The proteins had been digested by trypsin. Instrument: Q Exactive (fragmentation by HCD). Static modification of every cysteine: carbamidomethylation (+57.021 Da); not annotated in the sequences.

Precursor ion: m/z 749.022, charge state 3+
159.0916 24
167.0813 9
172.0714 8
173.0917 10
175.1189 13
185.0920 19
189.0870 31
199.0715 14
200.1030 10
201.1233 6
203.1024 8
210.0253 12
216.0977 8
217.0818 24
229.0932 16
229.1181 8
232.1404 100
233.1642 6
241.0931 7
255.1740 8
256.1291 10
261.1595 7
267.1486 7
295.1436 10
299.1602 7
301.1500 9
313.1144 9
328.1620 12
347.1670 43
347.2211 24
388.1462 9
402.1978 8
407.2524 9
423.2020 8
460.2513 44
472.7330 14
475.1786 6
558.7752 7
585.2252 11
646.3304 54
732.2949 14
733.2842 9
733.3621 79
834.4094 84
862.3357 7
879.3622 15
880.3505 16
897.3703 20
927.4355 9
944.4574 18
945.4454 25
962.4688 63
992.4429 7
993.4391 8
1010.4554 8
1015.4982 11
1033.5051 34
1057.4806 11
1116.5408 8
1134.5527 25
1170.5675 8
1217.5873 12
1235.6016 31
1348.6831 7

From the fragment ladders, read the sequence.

Taking the precursor at m/z 749.022 with its charge of 3+, we get a neutral mass of 2244.044 Da.

Reading from the C-terminal end, the y series starts at water plus a proton (19.018):
y1 175.1189: +156.1011 = R
y2 232.1404: +57.0215 = G
y3 347.1670: +115.0266 = D
y4 460.2513: +113.0843 = L/I
y5 646.3304: +186.0791 = W
y6 733.3621: +87.0317 = S
y7 834.4094: +101.0473 = T
y8 962.4688: +128.0594 = Q
y9 1033.5051: +71.0363 = A
y10 1134.5527: +101.0476 = T
y11 1235.6016: +101.0489 = T
y12 1348.6831: +113.0815 = L/I
MH+ minus the last y ion: 896.37 = a stretch of undetermined residues

The b series is read from the N-terminus and starts from a proton (1.007):
b2 217.0818: +216.0745 = a gap that fits D + T, or E + S (order open)
b4 388.1462: +171.0644 = a gap that fits G + N (order open)
b5 475.1786: +87.0324 = S
b? 897.3703: +422.1917 = a stretch of undetermined residues
b? 1010.4554: +113.0851 = L/I

From these steps alone: {216.0745}{171.0644}S{422.1917}LTTAQTSWLDGR. Mass does not tell L from I, so L stands for either.

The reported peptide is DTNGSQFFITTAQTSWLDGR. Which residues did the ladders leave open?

DT weighs 216.075, for the gap of 216.0745.
NG weighs 171.064, for the gap of 171.0644.
QFF weighs 422.195, for the gap of 422.1917.
Peptide mass: 2244.045 Da (calculated).

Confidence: 99%
What each peak is: 159.0916 [W immonium]; 172.0714 [internal-NG]; 173.0917 [internal-TA]; 175.1189 [y1+]; 185.0920 [internal-TT-H2O]; 189.0870 [a2+]; 199.0715 [b2-H2O+]; 200.1030 [internal-AQ]; 201.1233 [internal-LD-CO]; 203.1024 [internal-TT]; 216.0977 [internal-TN]; 217.0818 [b2+]; 229.1181 [internal-LD]; 232.1404 [y2+]; 233.1642 [internal-FI-CO]; 261.1595 [internal-FI]; 267.1486 [internal-FF-CO]; 295.1436 [internal-FF]; 301.1500 [internal-TAQ]; 313.1144 [b3-H2O+]; 347.1670 [y3+]; 388.1462 [b4+]; 402.1978 [internal-TTAQ]; 423.2020 [internal-QFF]; 460.2513 [y4+]; 472.7330 [y8-H2O++]; 475.1786 [b5+]; 558.7752 [y10-H2O++]; 585.2252 [b6-H2O+]; 646.3304 [y5+]; 732.2949 [b7-H2O+]; 733.2842 [b7-NH3+]; 733.3621 [y6+]; 834.4094 [y7+]; 879.3622 [b8-H2O+]; 880.3505 [b8-NH3+]; 897.3703 [b8+]; 944.4574 [y8-H2O+]; 945.4454 [y8-NH3+]; 962.4688 [y8+]; 992.4429 [b9-H2O+]; 993.4391 [b9-NH3+]; 1010.4554 [b9+]; 1015.4982 [y9-H2O+]; 1033.5051 [y9+]; 1116.5408 [y10-H2O+]; 1134.5527 [y10+]; 1217.5873 [y11-H2O+]; 1235.6016 [y11+]; 1348.6831 [y12+]